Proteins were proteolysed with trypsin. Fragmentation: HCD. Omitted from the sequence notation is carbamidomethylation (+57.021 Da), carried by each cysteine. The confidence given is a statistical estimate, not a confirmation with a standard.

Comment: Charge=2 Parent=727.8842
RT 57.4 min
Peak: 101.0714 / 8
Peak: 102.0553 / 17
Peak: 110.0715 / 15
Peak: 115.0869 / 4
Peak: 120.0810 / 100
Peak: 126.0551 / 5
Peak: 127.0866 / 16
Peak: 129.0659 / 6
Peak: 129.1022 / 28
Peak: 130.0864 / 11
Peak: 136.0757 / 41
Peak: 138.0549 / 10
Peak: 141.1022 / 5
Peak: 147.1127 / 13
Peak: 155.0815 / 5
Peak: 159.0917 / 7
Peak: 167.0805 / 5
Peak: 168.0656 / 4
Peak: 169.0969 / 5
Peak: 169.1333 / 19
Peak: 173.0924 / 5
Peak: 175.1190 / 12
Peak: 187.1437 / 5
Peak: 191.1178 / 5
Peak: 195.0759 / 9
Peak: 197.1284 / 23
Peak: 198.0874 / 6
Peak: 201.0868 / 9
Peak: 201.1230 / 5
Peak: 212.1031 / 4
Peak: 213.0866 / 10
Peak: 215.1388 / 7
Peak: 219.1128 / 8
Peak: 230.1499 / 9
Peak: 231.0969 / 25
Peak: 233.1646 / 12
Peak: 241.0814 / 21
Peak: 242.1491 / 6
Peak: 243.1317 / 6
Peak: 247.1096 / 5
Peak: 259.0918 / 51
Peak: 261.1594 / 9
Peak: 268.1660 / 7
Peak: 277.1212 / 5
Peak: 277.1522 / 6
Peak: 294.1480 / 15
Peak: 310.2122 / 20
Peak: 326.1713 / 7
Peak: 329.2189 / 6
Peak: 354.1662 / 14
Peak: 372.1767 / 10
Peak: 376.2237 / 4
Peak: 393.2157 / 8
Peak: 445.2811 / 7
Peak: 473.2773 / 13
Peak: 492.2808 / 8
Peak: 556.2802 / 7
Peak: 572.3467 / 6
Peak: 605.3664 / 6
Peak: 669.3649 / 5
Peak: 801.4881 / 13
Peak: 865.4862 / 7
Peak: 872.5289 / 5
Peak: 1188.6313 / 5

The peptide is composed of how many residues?
12 residues in total.

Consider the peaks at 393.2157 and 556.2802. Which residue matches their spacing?
A gap of 163.0645 fits tyrosine (Y), residue mass 163.0633.

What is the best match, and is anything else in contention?
EELFAPVLYVM[Oxidation]K (almost certain)

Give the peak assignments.
mz,ion
147.1127,y1
294.1480,y2
393.2157,y3
556.2802,y4
669.3649,y5
865.4862,y7
259.0918,b2
372.1767,b3
129.1022,y1-H2O
130.0864,y1-NH3
230.1499,y2-CH4SO
277.1212,y2-NH3
329.2189,y3-CH4SO
492.2808,y4-CH4SO
605.3664,y5-CH4SO
801.4881,y7-CH4SO
872.5289,y8-CH4SO
241.0814,b2-H2O
354.1662,b3-H2O
102.0553,a1
231.0969,a2
141.1022,int(AP-CO)
169.0969,int(AP)
169.1333,int(PV-CO)
191.1178,int(FA-CO)
197.1284,int(PV)
215.1388,int(EL-CO)
219.1128,int(FA)
233.1646,int(LF-CO)
243.1317,int(EL)
247.1096,int(VM[Oxidation])
261.1594,int(LF)
268.1660,int(APV)
277.1522,int(LY)
310.2122,int(PVL)
376.2237,int(VLY)
473.2773,int(PVLY)
572.3467,int(PVLYV)
120.0810,F immonium
136.0757,Y immonium

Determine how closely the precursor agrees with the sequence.
Calculated m/z: 727.8836; error: +0.8 ppm.

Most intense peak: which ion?
m/z 120.0810 corresponds to F immonium, i.e. the immonium ion of phenylalanine.